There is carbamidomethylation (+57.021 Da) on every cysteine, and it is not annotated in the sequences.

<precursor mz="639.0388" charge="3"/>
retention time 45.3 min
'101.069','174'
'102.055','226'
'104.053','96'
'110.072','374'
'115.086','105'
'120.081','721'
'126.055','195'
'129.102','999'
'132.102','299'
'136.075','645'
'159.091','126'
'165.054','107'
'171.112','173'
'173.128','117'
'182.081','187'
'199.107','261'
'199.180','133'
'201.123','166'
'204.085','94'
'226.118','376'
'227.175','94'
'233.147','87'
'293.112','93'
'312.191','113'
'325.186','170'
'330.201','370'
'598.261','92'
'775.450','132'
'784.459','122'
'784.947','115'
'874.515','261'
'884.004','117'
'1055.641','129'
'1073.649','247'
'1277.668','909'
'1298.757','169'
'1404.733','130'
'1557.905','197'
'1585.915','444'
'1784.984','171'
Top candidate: ILVRYTQKAPQVSTPTL, high, 90%
Modifications: none
Elemental formula: C87H147N23O25
Theoretical neutral mass: 1914.0938 Da
Explained intensity: 39%
Cleavages seen: 7 of 16
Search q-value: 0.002
Neutral mass: 1914.095 Da
Peak assignments:
Y immonium 136.075
b14 1585.915
y3 330.201
y1 132.102
b7 874.515
b9 1073.649
a14 1557.905
y16-NH3 1784.984
PQV internal 325.186
b11 1298.757
a2 199.180
b9-H2O 1055.641
b14-H2O++ 784.459
b14-NH3++ 784.947
y3-H2O 312.191
b2 227.175
y2 233.147

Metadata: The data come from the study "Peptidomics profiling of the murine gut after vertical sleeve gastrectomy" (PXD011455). Species sampled: Mus musculus. Sample conditions: extract: 80% acetonitrile supernatant, HLB solid phase extraction, reduced and alkylated peptides. No enzymatic digestion preceded the measurement of these peptides. Data acquired on Q Exactive.